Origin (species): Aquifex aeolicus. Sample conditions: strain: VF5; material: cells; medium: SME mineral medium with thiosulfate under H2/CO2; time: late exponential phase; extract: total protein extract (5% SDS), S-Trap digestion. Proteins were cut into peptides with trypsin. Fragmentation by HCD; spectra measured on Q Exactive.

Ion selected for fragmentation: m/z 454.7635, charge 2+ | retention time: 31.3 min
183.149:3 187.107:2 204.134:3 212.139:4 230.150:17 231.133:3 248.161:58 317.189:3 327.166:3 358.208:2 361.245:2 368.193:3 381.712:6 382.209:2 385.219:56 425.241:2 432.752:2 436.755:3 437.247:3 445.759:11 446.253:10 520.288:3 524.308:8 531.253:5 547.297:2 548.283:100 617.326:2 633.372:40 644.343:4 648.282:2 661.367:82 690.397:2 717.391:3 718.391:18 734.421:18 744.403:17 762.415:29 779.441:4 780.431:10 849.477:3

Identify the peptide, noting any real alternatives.
RLDYITK
Match confidence: very high, 99%
Other contenders: none

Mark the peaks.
[(230.150, "y2-H2O"), (231.133, "y2-NH3"), (248.161, "y2"), (361.245, "y3"), (368.193, "b3-NH3"), (381.712, "b6++"), (385.219, "b3"), (445.759, "prec-H2O++"), (446.253, "prec-NH3++"), (520.288, "a4"), (524.308, "y4"), (531.253, "b4-NH3"), (548.283, "b4"), (633.372, "a5"), (644.343, "b5-NH3"), (661.367, "b5"), (734.421, "a6"), (744.403, "b6-H2O"), (762.415, "b6")]

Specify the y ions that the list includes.
y2, y3 and y4.

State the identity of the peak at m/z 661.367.
The signal at m/z 661.367 is annotated b5: the first 5 residues (RLDYI), charge 1+.

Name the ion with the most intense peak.
Identity of m/z 548.283: b4 - the first 4 residues (RLDY), charge 1+.

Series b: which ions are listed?
b3, b4, b5 and b6.